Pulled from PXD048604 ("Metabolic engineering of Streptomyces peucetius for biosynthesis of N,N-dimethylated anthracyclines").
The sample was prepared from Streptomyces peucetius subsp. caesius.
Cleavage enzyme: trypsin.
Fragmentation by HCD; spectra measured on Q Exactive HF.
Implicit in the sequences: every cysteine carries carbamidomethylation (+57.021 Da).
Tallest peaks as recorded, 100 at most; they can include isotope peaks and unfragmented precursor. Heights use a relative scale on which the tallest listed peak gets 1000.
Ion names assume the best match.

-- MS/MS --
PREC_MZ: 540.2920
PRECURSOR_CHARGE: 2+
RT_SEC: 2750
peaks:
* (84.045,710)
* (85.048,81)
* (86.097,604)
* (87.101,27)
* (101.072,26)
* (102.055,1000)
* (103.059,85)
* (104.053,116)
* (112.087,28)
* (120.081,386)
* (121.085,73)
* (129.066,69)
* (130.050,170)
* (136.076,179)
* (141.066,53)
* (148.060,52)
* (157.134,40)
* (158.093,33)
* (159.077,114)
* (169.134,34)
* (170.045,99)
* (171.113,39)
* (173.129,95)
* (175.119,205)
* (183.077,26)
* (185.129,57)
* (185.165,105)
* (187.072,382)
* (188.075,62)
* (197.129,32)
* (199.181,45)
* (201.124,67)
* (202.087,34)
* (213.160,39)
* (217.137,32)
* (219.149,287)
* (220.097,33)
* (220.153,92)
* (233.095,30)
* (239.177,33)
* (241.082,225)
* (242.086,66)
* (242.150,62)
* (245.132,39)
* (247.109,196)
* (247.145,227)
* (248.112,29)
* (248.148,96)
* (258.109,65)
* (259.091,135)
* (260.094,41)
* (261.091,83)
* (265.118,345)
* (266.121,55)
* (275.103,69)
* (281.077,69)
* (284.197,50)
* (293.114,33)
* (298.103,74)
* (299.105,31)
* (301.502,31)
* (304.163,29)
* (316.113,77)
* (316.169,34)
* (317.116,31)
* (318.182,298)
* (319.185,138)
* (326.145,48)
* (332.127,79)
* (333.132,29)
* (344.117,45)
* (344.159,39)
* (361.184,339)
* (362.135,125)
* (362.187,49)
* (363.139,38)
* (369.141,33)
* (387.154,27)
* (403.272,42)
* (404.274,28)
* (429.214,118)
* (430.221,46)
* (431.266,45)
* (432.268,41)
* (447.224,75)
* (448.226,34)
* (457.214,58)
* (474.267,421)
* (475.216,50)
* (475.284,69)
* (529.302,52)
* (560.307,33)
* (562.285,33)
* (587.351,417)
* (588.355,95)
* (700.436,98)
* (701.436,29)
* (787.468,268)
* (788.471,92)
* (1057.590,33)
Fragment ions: 175.119 -> y1 | 304.163 -> y2 | 361.184 -> y3 | 474.267 -> y4 | 587.351 -> y5 | 700.436 -> y6 | 787.468 -> y7 | 293.114 -> b2 | 158.093 -> y1-NH3 | 344.159 -> y3-NH3 | 275.103 -> b2-H2O | 362.135 -> b3-H2O | 475.216 -> b4-H2O | 102.055 -> a1 | 265.118 -> a2 | 159.077 -> internal GE-CO | 171.113 -> internal LG | 173.129 -> internal SL-CO | 187.072 -> internal GE | 201.124 -> internal SL | 284.197 -> internal LLG | 84.045 -> imm(E-H2O) | 86.097 -> imm(L/I) | 112.087 -> imm(R-NH3) | 136.076 -> imm(Y) | 85.048 -> imm(E-H2O) isotope | 87.101 -> imm(L/I) isotope | 103.059 -> a1 isotope | 188.075 -> internal GE isotope | 266.121 -> a2 isotope | 362.187 -> y3 isotope | 363.139 -> b3-H2O isotope | 588.355 -> y5 isotope | 701.436 -> y6 isotope | 788.471 -> y7 isotope
Putative peptide: EYSLLLGER (near certain, 99%)
PTMs: none | Elemental formula: C48H78N12O16 | Calculated mass: 1078.5659 Da | Precursor error: +3.3 ppm | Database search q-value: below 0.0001 | Protein: Cell shape-determining protein MreB (mreB, A0ABY6IHJ0) | Protein's organism: Streptomyces peucetius | Precursor neutral mass: 1078.569 Da | Order not shown by the fragments: E1-Y2